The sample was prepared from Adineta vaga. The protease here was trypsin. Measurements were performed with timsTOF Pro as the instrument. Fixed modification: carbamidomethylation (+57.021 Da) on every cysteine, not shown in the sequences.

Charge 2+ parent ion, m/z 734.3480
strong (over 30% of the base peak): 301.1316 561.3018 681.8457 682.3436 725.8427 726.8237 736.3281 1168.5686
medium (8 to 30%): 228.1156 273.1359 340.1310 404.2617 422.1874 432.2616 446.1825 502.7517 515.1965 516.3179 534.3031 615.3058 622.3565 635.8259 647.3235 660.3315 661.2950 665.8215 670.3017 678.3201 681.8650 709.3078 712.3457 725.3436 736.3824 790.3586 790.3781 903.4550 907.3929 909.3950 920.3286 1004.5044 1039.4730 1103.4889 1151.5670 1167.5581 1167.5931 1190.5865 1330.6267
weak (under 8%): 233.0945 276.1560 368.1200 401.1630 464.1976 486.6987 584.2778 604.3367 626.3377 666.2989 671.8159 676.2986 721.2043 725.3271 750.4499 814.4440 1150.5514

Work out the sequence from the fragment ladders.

For precursor m/z 734.3480 and charge 2+: neutral mass 1466.681 Da.

y series, C-terminal end first, starting from the mass of water plus a proton (19.018):
y2 276.1560: +257.1382 = a gap (could be E + K, or R + T, in either order)
y3 432.2616: +156.1056 = R
y4 561.3018: +129.0402 = E
y6 790.3781: +229.0763 = a gap (could be D + N, in either order)
y7 903.4550: +113.0769 = L/I
y8 1004.5044: +101.0494 = T
y9 1167.5581: +163.0537 = Y
y10 1330.6267: +163.0686 = Y
MH+ exceeds the last y ion by 137.06, corresponding to H

b series (read from the N-terminus; start 1.007, a proton):
b2 301.1316: +300.1243 = a gap (could be H + Y, or N + W, in either order)
b3 464.1976: +163.0660 = Y
b5 678.3201: +214.1225 = a gap (could be L/I + T, in either order)
b7 907.3929: +229.0728 = a gap (could be D + N, in either order)

The steps fix HYYTL[gap 229.0728]ER[gap 257.1382], where a mass stands for residues that they leave open. Each L may be isoleucine.

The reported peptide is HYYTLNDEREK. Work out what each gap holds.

ND weighs 229.070, for the gap of 229.0728.
EK weighs 257.138, for the gap of 257.1382.
Its calculated mass is 1466.679 Da, and the precursor gives 1466.681.

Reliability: 99%
Ion assignments: 273.1359 [a2] | 276.1560 [y2] | 301.1316 [b2] | 432.2616 [y3] | 446.1825 [b3-H2O] | 464.1976 [b3] | 502.7517 [y8(2+)] | 561.3018 [y4] | 584.2778 [y9(2+)] | 661.2950 [b10(2+)] | 665.8215 [y10(2+)] | 678.3201 [b5] | 725.3436 [parent-H2O(2+)] | 725.8427 [parent-NH3(2+)] | 790.3781 [y6] | 903.4550 [y7] | 907.3929 [b7] | 1004.5044 [y8] | 1150.5514 [y9-NH3] | 1167.5581 [y9] | 1330.6267 [y10]